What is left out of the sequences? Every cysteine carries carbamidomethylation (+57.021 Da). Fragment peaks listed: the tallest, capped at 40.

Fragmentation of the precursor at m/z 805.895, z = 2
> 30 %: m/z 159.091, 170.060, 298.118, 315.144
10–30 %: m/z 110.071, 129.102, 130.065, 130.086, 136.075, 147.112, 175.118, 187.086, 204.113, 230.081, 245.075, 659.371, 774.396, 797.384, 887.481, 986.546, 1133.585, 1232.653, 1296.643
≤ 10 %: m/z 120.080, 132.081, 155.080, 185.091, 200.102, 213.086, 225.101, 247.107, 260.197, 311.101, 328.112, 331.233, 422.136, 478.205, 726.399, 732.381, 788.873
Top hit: WQYM(ox)VLDEAQALK 99%
PTMs: oxidation on M4 | Molecular formula: C73H111N17O22S | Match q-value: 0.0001 | Protein match: Chromatin-remodeling ATPase INO80 (INO80, Q9ULG1) | Location: 646-658 | Species: Homo sapiens | Stretches of unproven order: W1-Q2, E8-Q10
Matched peaks: 147.112 -> y1; 260.197 -> y2; 331.233 -> y3; 659.371 -> y6; 774.396 -> y7; 887.481 -> y8; 986.546 -> y9; 1133.585 -> y10; 1296.643 -> y11; 315.144 -> b2; 478.205 -> b3; 129.102 -> y1-H2O; 130.086 -> y1-NH3; 1232.653 -> y11-CH4SO; 298.118 -> b2-NH3; 797.384 -> parent-NH3^2; 200.102 -> internal AQ; 245.075 -> internal DE; 136.075 -> Imm-Y; 159.091 -> Imm-W

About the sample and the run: The sample is from Homo sapiens. The sample: strain: Expi293F; material: purified recombinant PBAF complex bound to acetylated nucleosome; treatment: DSS cross-linking with ADP-BeF3. Cleaved with trypsin. Fragmentation by HCD; spectra measured on Q Exactive.